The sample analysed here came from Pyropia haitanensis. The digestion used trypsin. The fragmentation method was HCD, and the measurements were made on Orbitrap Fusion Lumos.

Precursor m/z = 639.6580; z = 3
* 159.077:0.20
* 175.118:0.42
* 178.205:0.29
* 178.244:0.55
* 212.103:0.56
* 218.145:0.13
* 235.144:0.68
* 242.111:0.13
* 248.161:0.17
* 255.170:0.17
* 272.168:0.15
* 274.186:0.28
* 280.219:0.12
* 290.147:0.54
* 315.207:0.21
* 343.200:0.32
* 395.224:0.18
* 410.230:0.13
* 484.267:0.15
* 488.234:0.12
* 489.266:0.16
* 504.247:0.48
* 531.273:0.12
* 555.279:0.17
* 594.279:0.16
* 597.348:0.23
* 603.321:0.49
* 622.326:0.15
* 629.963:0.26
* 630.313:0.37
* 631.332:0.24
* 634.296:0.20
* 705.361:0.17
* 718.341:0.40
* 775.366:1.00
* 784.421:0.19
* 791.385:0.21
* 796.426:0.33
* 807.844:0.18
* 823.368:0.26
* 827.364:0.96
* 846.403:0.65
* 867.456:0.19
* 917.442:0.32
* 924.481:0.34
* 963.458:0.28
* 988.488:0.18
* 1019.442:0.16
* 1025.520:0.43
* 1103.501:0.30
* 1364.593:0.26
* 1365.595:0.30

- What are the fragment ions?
  * 159.077 = b2
* 212.103 = b3-H2O
* 315.207 = a4
* 343.200 = b4
* 504.247 = y5
* 603.321 = y6
* 718.341 = y7
* 775.366 = y8
* 846.403 = y9
* 917.442 = y10
* 988.488 = y11
* 1103.501 = y12

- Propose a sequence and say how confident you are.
  ASALVSATIDAAAGDVGNDAK
Estimated probability: 0.99

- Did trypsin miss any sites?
  Zero missed sites.

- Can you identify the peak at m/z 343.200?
  m/z 343.200, ion b4, the first 4 residues (ASAL), charge 1+.

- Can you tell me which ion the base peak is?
  Ion y8 is the peak at m/z 775.366: the last 8 residues (GDVGNDAK), charge 1+.